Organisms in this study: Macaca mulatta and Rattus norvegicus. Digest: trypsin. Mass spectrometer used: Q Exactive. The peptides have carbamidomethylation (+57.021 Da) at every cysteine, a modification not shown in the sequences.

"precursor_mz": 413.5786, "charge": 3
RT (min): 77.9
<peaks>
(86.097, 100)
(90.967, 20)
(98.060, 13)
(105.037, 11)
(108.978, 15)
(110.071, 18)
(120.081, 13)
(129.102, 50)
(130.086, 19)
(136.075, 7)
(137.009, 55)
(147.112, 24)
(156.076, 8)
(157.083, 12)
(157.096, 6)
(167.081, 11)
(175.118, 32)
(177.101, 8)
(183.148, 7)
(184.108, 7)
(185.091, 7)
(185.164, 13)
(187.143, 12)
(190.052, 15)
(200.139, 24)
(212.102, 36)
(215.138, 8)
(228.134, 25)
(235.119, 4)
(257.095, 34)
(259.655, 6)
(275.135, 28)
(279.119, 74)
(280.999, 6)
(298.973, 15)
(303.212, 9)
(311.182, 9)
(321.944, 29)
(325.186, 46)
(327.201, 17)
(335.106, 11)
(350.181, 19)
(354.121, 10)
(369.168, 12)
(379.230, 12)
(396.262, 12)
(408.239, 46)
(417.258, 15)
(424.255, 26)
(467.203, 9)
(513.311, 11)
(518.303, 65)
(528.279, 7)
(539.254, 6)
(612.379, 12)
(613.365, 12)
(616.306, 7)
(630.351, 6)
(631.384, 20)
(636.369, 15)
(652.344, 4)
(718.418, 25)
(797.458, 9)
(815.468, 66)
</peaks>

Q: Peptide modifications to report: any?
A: Nope.

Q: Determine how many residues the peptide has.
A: Length: 12 residues.

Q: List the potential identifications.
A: TPKPPLSTGGKR
Confidence: 0.95

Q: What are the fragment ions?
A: 86.10: immonium L/I, 175.12: y1, 259.66: y5 2+, 303.21: y2, 327.20: b3, 396.26: a4, 408.24: y8 2+, 417.26: y4, 424.26: b4, 518.30: y5, 718.42: y7, 797.46: y8-H2O, 815.47: y8

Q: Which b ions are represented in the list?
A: b3 and b4.

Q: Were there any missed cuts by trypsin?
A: 1 in total, after K11.